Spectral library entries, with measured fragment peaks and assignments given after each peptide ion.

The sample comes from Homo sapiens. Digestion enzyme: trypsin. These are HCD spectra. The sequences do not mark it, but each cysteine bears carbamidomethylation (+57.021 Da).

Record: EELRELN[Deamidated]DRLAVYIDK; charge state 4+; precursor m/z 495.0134
102.055[47] [a1+] 112.087[9] [R-NH3 immonium] 120.081[23] 129.066[5]
129.102[46] [y1-H2O+] 130.086[57] [y1-NH3+] 136.076[83] [Y immonium] 147.113[71] [y1+]
159.092[11] 170.060[21] 195.077[12] 213.087[11]
226.118[10] 229.119[5] [LN[Deamidated] internal] 231.098[14] [a2+] 241.082[11] [b2-H2O+]
244.130[12] [y2-H2O+] 249.160[14] 255.637[9] [b4-H2O++] 262.140[89] [y2+]
269.647[8] [y4++] 286.150[24] [RE internal] 375.224[32] [y3+] 399.237[11] [ELR internal]
488.926[14] 489.288[13] [y8++] 510.267[64] [b4-H2O+] 514.263[11] [RELN[Deamidated] internal]
529.956[16] 535.959[42] [y13+++] 538.287[39] [y4+] 546.807[63] [y9++]
567.646[9] 569.781[23] [b9-H2O++] 571.284[9] 573.654[28] [y14+++]
581.316[5] 591.325[15] 591.818[20] 595.813[6]
604.319[93] [y10++] 611.313[39] 616.323[8] 616.667[9] [y15+++]
626.325[20] [b10-H2O++] 626.819[18] [b10-NH3++] 627.341[12] 639.309[100] [b5-H2O+]
647.851[31] 648.354[40] 652.833[9] 653.335[10]
661.840[60] [b11-H2O++] 670.357[15] 671.347[13] 672.866[16]
697.374[10] 711.374[20] [b12-H2O++] 718.391[10] 831.470[8]
833.418[22] 867.419[9] [b7-H2O+] 946.496[20] 1061.535[16]
Probability: 0.99

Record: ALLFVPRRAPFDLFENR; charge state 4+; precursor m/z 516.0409
102.055[6] [E immonium] 112.087[9] [R-NH3 immonium] 120.081[75] [F immonium] 129.102[9]
130.086[5] 136.076[5] 147.113[7] 157.133[100] [a2+]
158.092[7] [y1-NH3+] 175.119[25] [y1+] 185.128[23] [b2+] 187.144[15]
199.180[13] [LL-CO internal] 201.124[5] 215.139[6] 219.149[14]
227.175[7] [LL internal] 233.165[39] [LF-CO internal] 255.109[6] 261.159[36] [LF internal]
272.135[15] [y2-NH3+] 289.161[48] [y2+] 360.154[4] [PFD internal] 385.246[8]
418.201[10] [y3+] 464.274[6] 506.606[4] [y12+++] 506.815[4]
528.826[5] 543.795[19] 551.337[4] 551.832[6]
564.349[8] 565.271[13] [y4+] 588.650[28] [y14+++] 600.337[66]
620.672[9] 626.343[100] [y15+++] 656.880[17] 661.332[4] [y5-NH3+]
664.038[16] [y16+++] 678.355[51] [y5+] 692.398[9] [b12++] 703.398[4]
716.415[6] 729.878[4] 730.411[10] 738.395[10]
742.375[6] 750.888[45] [y12-NH3++] 780.937[10] 793.387[7] [y6+]
794.933[17] 800.421[21] [y13-NH3++] 823.413[18] 851.960[6]
852.446[7] 861.459[5] 873.956[20] [y14-NH3++] 922.475[6]
1037.503[12] [y8+] 1069.560[7] 1108.540[6] [y9+] 1182.629[7]
Probability: 0.99

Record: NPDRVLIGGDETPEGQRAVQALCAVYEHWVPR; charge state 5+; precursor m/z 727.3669
102.055[8] [E immonium] 110.072[10] [H immonium] 120.081[17] 136.076[14] [Y immonium]
147.113[8] 230.078[14] [GGD internal] 235.144[9] 245.076[10] [DE internal]
272.172[21] [y2+] 334.199[9] 347.692[10] [y5++] 348.195[16] [b6++]
359.118[7] [GGDE internal] 371.240[11] [y3+] 460.167[8] 469.248[9]
493.747[10] [y7++] 519.773[7] 557.320[18] [y4+] 565.270[8] [b5-NH3+]
582.298[14] [b5+] 583.796[7] [b11++] 592.302[39] 592.552[44]
641.320[9] 658.816[12] [y10++] 661.333[7] 666.341[8]
678.357[17] [b6-NH3+] 694.378[16] [y5+] 695.386[48] [b6+] 714.040[10] [y18+++]
714.373[15] [y18+++ iso1] 720.954[7] 757.049[9] [y19+++] 765.421[8]
789.400[100] [y20+++] 791.438[11] [b7-NH3+] 808.472[27] [b7+] 823.082[15] [y21+++]
823.418[34] [y6+] 862.385[8] 865.486[8] [b8+] 866.099[7] [y22+++]
866.443[18] 866.756[8] 880.951[7] 905.446[7]
922.500[7] [b9+] 923.456[9] [y24+++] 936.457[8] 937.464[10] [b26+++]
942.462[14] [y25+++] 942.790[34] [y25+++ iso1] 980.497[17] [b27+++] 986.484[28] [y7+]
1037.541[11] [b10+] 1038.525[9] 1085.551[8] [y8+] 1156.585[7] [y9+]
1166.580[9] [b11+] 1183.602[10] [y20++] 1191.630[7] 1316.626[9] [y10+]
Probability: 0.98